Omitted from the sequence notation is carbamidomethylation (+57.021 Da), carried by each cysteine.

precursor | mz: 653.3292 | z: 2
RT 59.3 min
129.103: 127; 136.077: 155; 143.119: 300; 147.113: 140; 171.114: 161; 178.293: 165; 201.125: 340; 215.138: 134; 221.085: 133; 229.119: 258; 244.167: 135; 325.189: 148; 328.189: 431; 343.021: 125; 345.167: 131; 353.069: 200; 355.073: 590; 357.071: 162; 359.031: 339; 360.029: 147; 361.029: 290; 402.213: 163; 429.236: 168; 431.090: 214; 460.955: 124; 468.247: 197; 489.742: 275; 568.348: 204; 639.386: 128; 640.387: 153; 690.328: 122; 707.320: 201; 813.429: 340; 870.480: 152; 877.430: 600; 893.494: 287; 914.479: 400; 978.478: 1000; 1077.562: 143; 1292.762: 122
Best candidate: [+27.9949]-TVVTGIEM[+15.9949]FHK
Certainty: 85%
Also possible: anything else, probability 15%
Mods: formylation on the N-terminus and oxidation on M8
Calculated monoisotopic mass: 1304.6435 Da
Matched intensity: 47%
Cleavages seen: 5 of 10
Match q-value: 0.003
Protein match: Elongation factor Tu, mitochondrial (TUFM, P49411)
Protein's organism: Homo sapiens
Neutral mass: 1304.644 Da
Order taken from the database: T1-V2, G5-I6, E7-H10
Identified fragments:
| m/z | ion |
|---|---|
| 129.10 | y1-H2O+ |
| 147.11 | y1+ |
| 201.13 | a2+ |
| 229.12 | b2+ |
| 328.19 | b3+ |
| 429.24 | b4+ |
| 468.25 | b5-H2O+ |
| 489.74 | y8++ |
| 707.32 | y5+ |
| 813.43 | y7-CH4SO+ |
| 877.43 | y7+ |
| 914.48 | y8-CH4SO+ |
| 978.48 | y8+ |

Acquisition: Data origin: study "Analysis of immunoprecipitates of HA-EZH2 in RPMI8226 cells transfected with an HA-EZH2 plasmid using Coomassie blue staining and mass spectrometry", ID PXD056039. Derived from Homo sapiens. Sample conditions: strain: RPMI8226; material: myeloma cell line immunoprecipitate; genotype: transfected with HA-EZH2 plasmid; treatment: anti-HA immunoprecipitation (bait HA-EZH2); extract: anti-HA immunoprecipitate, SDS-PAGE gel band, trypsin digest. The protease used was trypsin. MS instrument: LTQ Orbitrap | fragmentation: HCD.